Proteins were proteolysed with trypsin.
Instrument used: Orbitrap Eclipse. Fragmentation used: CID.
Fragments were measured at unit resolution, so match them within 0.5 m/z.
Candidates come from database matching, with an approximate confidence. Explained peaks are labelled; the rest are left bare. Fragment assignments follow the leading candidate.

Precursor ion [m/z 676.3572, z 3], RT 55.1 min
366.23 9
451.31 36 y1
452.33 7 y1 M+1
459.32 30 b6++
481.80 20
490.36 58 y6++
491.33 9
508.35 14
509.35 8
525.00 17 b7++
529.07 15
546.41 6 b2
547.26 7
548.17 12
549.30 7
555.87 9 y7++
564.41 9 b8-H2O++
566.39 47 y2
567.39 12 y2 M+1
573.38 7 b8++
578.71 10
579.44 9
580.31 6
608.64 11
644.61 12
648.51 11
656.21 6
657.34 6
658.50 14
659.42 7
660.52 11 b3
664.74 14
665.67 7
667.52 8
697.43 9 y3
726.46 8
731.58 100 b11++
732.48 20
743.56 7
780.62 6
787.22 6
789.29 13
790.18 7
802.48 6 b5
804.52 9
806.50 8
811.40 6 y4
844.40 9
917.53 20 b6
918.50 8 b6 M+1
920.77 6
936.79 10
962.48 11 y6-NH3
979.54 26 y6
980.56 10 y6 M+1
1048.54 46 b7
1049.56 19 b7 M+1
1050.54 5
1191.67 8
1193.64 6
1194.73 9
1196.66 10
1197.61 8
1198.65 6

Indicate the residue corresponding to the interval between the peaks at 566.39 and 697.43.
For a gap of 131.04, the match is methionine (M), with residue mass 131.04.

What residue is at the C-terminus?
That is lysine (K).

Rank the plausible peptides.
1. (+304.21)-LQNAADMPANMDK(+304.21) (confidence 0.99)

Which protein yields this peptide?
Cytosolic purine 5'-nucleotidase (NT5C2, P49902), residues 9 to 21.

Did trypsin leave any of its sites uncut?
No missed sites.